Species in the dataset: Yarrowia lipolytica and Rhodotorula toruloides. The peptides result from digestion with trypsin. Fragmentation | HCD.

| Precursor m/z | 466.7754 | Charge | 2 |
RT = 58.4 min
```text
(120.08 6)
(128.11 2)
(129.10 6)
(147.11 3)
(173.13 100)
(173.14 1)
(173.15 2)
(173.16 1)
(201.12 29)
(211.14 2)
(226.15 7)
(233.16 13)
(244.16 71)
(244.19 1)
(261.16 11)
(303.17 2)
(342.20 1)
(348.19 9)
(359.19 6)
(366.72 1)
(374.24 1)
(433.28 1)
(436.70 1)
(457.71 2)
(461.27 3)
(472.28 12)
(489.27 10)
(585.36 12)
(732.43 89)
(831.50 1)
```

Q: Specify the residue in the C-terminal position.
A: That is lysine (K).

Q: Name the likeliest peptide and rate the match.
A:
#1 TVFIIDPK [firm]

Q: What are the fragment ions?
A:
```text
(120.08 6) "Imm-F"
(128.11 2) "unassigned"
(129.10 6) "y1-H2O"
(147.11 3) "y1"
(173.13 100) "a2"
(173.14 1) "unassigned"
(173.15 2) "unassigned"
(173.16 1) "unassigned"
(201.12 29) "b2"
(211.14 2) "unassigned"
(226.15 7) "y2-H2O"
(233.16 13) "int FI-CO"
(244.16 71) "y2"
(244.19 1) "unassigned"
(261.16 11) "int FI"
(303.17 2) "unassigned"
(342.20 1) "int IID"
(348.19 9) "b3"
(359.19 6) "y3"
(366.72 1) "y6++"
(374.24 1) "int FII"
(433.28 1) "a4"
(436.70 1) "unassigned"
(457.71 2) "unassigned"
(461.27 3) "b4"
(472.28 12) "y4"
(489.27 10) "int FIID"
(585.36 12) "y5"
(732.43 89) "y6"
(831.50 1) "y7"
```

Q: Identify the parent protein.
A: AMMECR1 domain containing protein (Rt10032_c09g3828, A0A511KHF8, Rhodotorula toruloides), residues 385 to 392; it is shared, with other genes numbering 3.

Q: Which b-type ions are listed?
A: b2, b3 and b4.

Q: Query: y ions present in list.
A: y1, y2, y3, y4, y5, y6 and y7.